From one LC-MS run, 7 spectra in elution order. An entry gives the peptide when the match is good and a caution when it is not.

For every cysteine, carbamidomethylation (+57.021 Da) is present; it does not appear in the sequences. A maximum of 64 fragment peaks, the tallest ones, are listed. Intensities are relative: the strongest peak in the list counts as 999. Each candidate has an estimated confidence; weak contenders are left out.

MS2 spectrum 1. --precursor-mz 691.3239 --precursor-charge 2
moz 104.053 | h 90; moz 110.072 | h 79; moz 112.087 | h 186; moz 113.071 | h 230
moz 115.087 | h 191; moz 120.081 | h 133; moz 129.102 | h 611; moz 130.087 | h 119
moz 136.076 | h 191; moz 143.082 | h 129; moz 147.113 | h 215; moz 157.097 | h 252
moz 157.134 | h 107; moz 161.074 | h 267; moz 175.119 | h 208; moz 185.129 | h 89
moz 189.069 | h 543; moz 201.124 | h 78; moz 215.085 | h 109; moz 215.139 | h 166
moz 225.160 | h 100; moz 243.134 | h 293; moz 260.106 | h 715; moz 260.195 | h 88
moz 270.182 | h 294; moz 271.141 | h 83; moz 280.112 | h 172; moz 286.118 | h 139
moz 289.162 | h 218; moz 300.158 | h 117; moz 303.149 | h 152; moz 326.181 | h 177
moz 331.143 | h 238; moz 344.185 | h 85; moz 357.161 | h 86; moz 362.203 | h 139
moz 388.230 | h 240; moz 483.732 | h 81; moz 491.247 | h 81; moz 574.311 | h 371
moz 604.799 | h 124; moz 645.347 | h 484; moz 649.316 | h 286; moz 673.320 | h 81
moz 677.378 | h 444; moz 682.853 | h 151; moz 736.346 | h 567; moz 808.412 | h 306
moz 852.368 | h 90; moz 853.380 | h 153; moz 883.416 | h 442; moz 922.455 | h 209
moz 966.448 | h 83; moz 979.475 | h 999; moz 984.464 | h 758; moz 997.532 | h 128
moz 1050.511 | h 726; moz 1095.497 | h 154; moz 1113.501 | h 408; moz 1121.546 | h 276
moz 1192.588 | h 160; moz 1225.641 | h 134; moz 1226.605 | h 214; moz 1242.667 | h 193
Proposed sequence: GMAAAGNYAWVNR selected as M+1
Probability correct: 0.90
Next best: n/a
Peak identities:
  104.053 Imm-M
  112.087 Imm-R-17
  115.087 internal AA-28
  136.076 Imm-Y
  143.082 internal AA
  161.074 a2
  175.119 y1
  189.069 b2
  260.106 b3
  271.141 internal AAAG
  289.162 y2
  303.149 a4
  331.143 b4
  388.230 y3
  574.311 y4
  645.347 y5
  808.412 y6
  922.455 y7
  979.475 y8
  1050.511 y9
  1121.546 y10
  1192.588 y11

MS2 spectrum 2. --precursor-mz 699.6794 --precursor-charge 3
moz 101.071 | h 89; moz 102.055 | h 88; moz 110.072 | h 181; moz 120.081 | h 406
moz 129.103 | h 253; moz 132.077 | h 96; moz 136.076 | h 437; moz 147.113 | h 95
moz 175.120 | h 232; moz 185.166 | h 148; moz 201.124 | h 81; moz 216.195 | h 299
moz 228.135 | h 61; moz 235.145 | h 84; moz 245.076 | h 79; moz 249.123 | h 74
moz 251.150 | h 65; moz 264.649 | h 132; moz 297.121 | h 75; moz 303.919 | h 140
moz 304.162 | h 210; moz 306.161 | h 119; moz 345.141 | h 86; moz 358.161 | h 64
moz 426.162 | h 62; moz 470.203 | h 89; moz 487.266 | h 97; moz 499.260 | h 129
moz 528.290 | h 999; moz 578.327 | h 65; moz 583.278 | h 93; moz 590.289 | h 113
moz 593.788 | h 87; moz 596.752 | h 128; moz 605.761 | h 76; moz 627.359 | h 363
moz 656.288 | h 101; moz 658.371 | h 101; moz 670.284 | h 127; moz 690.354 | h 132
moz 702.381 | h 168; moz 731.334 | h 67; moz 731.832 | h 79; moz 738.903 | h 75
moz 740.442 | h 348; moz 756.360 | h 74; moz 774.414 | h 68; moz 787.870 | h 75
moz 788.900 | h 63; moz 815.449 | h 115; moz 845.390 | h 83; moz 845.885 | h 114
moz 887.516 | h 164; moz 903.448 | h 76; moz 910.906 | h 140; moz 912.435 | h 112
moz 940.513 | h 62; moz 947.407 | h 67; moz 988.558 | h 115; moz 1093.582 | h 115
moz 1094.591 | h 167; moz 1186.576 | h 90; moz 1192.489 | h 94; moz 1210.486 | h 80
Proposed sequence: AGESPDKCTYTFIVPQQR
Probability correct: 0.90
Next best: n/a
Peak identities:
  101.071 a2
  102.055 Imm-E
  120.081 Imm-F
  136.076 Imm-Y
  175.120 y1
  249.123 internal TF
  264.649 y4^2
  345.141 b4
  528.290 y4
  596.752 b11-18^2
  605.761 b11^2
  627.359 y5
  670.284 b12-18^2
  740.442 y6
  887.516 y7
  988.558 y8
  1192.489 b11-18

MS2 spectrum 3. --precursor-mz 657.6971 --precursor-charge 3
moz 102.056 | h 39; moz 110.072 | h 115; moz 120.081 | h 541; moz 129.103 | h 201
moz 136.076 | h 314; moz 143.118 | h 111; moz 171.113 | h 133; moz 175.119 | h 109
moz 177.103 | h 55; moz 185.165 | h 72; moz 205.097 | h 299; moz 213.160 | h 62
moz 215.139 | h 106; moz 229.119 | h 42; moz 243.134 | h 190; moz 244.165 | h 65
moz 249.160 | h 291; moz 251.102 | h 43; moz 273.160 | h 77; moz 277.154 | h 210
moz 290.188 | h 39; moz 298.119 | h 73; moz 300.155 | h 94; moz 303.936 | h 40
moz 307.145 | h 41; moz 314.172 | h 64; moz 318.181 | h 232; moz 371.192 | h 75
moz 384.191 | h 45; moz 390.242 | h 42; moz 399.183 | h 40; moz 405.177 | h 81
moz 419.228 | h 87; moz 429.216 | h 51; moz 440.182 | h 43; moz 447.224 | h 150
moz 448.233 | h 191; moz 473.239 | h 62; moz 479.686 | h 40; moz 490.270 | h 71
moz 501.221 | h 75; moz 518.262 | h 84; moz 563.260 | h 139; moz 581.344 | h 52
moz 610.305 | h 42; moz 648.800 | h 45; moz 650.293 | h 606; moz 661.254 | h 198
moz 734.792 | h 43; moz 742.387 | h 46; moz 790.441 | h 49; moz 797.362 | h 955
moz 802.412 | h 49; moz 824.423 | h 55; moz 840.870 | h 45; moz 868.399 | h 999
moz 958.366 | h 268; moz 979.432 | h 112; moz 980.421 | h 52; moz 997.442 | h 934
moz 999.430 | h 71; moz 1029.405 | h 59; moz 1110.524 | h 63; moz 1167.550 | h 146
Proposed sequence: SKMQDIVLGTGFLSIHPK
Probability correct: 0.60
Next best: n/a
Peak identities:
  110.072 Imm-H
  120.081 Imm-F
  129.103 y1-18
  229.119 b4-18^2
  244.165 y2
  581.344 y5
  802.412 b7
Further peaks fit a co-eluting peptide: FGIEAFSDCLR (2+), giving y1 175.119, b2 205.097, b3 318.181, b4 447.224, y3 448.233, b5 518.262, y4 563.260, y5 650.293, y6 797.362, y7 868.399, y8 997.442, y9 1110.524, y10 1167.550

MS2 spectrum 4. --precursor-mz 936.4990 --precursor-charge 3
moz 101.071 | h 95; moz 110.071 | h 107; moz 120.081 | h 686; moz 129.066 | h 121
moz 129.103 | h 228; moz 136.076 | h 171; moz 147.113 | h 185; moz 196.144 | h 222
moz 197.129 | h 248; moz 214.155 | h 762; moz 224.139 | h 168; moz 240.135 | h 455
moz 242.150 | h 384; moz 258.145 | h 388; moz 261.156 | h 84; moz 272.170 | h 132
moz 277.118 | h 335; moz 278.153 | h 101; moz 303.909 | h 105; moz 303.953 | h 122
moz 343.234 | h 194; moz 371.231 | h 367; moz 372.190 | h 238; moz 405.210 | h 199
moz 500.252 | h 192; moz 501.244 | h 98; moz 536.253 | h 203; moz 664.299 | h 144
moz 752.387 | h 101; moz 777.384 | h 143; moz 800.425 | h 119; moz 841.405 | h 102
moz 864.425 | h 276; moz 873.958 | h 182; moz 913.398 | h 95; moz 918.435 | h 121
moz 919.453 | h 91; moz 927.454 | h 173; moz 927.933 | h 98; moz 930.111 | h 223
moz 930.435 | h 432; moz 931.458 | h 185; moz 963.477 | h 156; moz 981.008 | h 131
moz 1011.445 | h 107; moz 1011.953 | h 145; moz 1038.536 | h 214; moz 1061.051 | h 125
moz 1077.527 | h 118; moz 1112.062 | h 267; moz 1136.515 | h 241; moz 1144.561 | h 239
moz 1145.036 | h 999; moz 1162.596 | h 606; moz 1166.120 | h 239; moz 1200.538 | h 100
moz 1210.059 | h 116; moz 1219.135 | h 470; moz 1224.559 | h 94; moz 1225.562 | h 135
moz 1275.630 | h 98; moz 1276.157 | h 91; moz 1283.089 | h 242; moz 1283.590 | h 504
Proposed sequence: GSLIITFDVDFPKEQLTEEAKEGIK
Probability correct: 0.90
Next best: n/a
Peak identities:
  101.071 Imm-Q
  120.081 Imm-F
  129.103 y1-18
  147.113 y1
  240.135 b3-18
  258.145 b3
  343.234 a4
  371.231 b4
  800.425 y14^2
  873.958 y15^2
  981.008 y17^2
  1038.536 y18^2
  1112.062 y19^2
  1162.596 y20^2
  1219.135 y21^2

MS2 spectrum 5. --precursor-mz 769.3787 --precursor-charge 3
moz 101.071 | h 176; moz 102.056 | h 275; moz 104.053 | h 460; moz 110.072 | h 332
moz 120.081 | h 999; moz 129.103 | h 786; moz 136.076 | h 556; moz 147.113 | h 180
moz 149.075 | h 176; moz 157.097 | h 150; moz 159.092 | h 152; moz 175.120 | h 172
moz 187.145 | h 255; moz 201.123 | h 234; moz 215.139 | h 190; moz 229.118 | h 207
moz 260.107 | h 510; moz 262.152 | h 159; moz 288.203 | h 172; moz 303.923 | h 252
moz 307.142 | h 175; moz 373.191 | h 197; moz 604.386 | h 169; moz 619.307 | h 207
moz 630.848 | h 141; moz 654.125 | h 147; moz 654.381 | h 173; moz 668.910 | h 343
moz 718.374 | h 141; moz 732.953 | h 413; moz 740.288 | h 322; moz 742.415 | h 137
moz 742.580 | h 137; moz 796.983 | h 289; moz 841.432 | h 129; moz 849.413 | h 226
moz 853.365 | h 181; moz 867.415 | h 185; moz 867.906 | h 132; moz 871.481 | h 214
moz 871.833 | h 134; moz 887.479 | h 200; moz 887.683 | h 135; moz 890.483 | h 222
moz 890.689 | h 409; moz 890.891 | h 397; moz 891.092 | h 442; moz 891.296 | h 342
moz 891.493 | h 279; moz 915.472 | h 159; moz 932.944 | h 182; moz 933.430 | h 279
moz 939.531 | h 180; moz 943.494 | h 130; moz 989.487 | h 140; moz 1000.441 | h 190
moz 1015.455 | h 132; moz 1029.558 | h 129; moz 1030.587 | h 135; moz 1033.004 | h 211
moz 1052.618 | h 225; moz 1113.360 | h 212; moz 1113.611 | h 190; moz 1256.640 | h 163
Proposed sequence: AGLSLMWNREDALMVELDSR
Probability correct: 0.90
Next best: n/a
Peak identities:
  101.071 a2
  102.056 Imm-E
  104.053 Imm-M
  159.092 Imm-W
  175.120 y1
  262.152 y2
  619.307 y5
  718.374 y6
  849.413 y7
  867.415 y14^2
  932.944 y15^2
  989.487 y16^2
  1033.004 y17^2

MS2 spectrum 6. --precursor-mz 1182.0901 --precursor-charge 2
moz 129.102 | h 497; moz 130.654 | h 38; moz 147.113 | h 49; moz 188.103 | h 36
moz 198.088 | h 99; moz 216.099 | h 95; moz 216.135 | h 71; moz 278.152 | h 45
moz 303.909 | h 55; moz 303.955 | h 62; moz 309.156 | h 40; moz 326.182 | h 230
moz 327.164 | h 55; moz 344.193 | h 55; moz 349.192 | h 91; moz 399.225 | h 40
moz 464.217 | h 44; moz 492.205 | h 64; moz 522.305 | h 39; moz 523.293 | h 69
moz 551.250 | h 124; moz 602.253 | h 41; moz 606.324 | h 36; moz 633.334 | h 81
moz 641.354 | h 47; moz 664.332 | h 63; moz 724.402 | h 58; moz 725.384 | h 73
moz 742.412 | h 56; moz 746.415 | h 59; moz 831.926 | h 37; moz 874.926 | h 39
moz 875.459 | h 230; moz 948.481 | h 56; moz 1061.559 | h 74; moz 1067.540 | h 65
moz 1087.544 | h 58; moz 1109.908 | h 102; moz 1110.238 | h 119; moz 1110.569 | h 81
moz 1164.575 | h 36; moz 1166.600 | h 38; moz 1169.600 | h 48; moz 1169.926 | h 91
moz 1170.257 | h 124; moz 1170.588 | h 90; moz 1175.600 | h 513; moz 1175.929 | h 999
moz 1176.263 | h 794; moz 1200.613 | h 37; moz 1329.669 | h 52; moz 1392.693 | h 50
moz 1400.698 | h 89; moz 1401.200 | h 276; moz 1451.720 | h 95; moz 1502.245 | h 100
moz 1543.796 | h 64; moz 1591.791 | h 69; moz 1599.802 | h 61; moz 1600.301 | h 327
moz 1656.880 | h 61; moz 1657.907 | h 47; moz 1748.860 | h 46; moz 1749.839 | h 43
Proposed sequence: FRTIDIEPDIETLLSQQSGNS
Probability correct: 0.90
Next best: n/a
Peak identities:
  492.205 y5
  602.253 y6-18
  633.334 b5
  746.415 b6
  875.459 b7
  1087.544 b9
  1200.613 b10
  1329.669 b11
  1543.796 b13
  1656.880 b14
Further peaks fit a co-eluting peptide: QSKPVTTPEEIAQVATISANGDKDIGNIISDAMK (3+), giving y1 147.113, b2 216.099, y2 278.152, b3 344.193, y3 349.192, y4 464.217, y5 551.250, y6 664.332, b7 742.412, y9 948.481, y10 1061.559

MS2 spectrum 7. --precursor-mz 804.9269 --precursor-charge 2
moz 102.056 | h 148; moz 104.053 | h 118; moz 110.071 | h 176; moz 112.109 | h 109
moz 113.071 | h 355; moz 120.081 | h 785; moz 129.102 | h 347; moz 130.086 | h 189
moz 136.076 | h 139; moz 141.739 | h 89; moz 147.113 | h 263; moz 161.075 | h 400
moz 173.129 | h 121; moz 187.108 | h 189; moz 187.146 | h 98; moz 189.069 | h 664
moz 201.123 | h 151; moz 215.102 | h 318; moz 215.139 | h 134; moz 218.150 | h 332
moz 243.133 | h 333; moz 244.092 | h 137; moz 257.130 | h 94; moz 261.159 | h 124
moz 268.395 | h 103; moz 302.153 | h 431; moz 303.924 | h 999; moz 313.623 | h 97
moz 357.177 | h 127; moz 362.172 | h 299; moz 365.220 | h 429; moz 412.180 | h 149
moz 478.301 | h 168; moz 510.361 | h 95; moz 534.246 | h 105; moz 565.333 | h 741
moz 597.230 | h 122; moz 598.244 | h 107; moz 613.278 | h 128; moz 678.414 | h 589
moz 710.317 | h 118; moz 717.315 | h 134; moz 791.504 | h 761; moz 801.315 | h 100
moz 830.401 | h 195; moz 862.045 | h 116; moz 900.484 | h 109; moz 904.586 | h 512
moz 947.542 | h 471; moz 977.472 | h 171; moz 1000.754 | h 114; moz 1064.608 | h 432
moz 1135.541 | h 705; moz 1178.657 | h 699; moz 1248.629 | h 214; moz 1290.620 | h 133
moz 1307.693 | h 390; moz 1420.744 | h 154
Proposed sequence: GMLENCILLSLFAK
Probability correct: 0.99
Next best: n/a
Peak identities:
  102.056 Imm-E
  104.053 Imm-M
  120.081 Imm-F
  129.102 y1-18
  130.086 y1-17
  147.113 y1
  161.075 a2
  189.069 b2
  201.123 y2-17
  215.139 internal LE-28
  218.150 y2
  243.133 internal LE
  244.092 internal EN
  261.159 internal LF
  302.153 b3
  357.177 internal LEN
  365.220 y3
  478.301 y4
  565.333 y5
  678.414 y6
  791.504 y7
  904.586 y8
  1064.608 y9
  1178.657 y10
  1307.693 y11
Further peaks fit a co-eluting peptide: DVFLGTFLYEYSR (2+), giving b2 215.102, b3 362.172, y5 717.315, y6 830.401, y7 977.472, y9 1135.541, y10 1248.629

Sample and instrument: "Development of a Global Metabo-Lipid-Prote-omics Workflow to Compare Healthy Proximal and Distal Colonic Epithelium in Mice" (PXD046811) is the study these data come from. The sample material stems from Mus musculus. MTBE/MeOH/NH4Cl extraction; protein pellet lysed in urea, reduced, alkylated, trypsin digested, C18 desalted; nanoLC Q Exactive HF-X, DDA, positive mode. Sample details: genotype: wild type; health: healthy. The protein sample was treated with trypsin for digestion. Instrument: Q Exactive HF-X; fragmentation: HCD.